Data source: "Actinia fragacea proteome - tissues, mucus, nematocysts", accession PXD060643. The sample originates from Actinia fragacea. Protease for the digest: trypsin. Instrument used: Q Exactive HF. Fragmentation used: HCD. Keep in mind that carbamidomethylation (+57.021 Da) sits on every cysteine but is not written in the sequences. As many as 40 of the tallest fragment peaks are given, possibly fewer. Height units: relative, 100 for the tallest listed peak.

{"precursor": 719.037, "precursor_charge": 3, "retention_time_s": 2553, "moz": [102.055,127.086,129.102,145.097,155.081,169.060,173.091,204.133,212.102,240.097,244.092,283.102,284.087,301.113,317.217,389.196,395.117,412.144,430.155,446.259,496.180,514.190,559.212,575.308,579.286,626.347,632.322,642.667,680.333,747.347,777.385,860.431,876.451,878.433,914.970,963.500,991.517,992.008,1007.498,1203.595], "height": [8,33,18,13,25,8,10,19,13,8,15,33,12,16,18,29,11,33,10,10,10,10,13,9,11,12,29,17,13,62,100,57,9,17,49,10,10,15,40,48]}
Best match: ATGPPGTLEKPTEVPTAFGER (fairly confident)
Modifications: none
Calculated mass: 2154.0957 Da
From protein: Cytochrome c oxidase subunit 5B, mitochondrial-like (LOC116293576, A0A6P8HW62)
Measured neutral mass: 2154.089 Da
Fragment matches: [(579.286, "y5"), (680.333, "y6 +T"), (777.385, "y7 +P"), (389.196, "y7^2"), (876.451, "y8 +V"), (1203.595, "y11 +PTE"), (914.970, "y17^2"), (963.500, "y18^2 +P"), (642.667, "y18^3"), (992.008, "y19^2 +G"), (173.091, "b2 +AT"), (155.081, "b2-18"), (212.102, "b3-18"), (145.097, "a2"), (626.347, "int. PGTLEK"), (102.055, "E immonium")]